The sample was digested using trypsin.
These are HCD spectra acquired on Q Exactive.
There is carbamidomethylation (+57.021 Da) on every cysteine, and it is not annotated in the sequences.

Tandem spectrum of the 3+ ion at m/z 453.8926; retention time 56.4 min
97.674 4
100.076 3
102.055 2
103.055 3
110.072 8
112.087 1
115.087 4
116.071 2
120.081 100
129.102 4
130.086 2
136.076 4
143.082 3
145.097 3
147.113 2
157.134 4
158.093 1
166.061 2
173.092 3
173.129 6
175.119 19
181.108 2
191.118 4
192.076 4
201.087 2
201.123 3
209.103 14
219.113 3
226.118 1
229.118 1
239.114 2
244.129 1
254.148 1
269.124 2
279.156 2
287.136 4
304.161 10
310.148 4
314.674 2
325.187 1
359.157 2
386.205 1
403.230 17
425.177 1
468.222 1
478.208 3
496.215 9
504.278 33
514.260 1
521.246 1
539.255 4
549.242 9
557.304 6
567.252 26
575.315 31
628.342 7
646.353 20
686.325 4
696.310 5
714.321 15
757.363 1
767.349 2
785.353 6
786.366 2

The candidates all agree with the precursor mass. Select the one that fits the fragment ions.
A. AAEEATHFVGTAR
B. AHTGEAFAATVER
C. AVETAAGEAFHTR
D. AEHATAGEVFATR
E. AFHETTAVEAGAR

Pick B, AHTGEAFAATVER. Matching b and y ions: 2 for A, 12 for B, 1 for C, 2 for D and 2 for E.

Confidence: confident
Marked peaks: imm E = 102.055, imm H = 110.072, imm R-NH3 = 112.087, int AA-CO = 115.087, imm F = 120.081, int AA = 143.082, int AT-CO = 145.097, y1-NH3 = 158.093, int AT = 173.092, int TV-CO = 173.129, y1 = 175.119, a2 = 181.108, int AF-CO = 191.118, int EA = 201.087, int TV = 201.123, b2 = 209.103, int AF = 219.113, int VE = 229.118, int HT = 239.114, y4-NH3++ = 244.129, y5-H2O++ = 279.156, y2-NH3 = 287.136, y2 = 304.161, b3 = 310.148, y6-H2O++ = 314.674, int TGEA = 359.157, y3-NH3 = 386.205, y3 = 403.230, int HTGE = 425.177, a5 = 468.222, b5-H2O = 478.208, b5 = 496.215, y4 = 504.278, a6 = 539.255, b6-H2O = 549.242, y5-H2O = 557.304, b6 = 567.252, y5 = 575.315, y6-H2O = 628.342, y6 = 646.353, a7 = 686.325, b7-H2O = 696.310, b7 = 714.321, a8 = 757.363, b8-H2O = 767.349, b8 = 785.353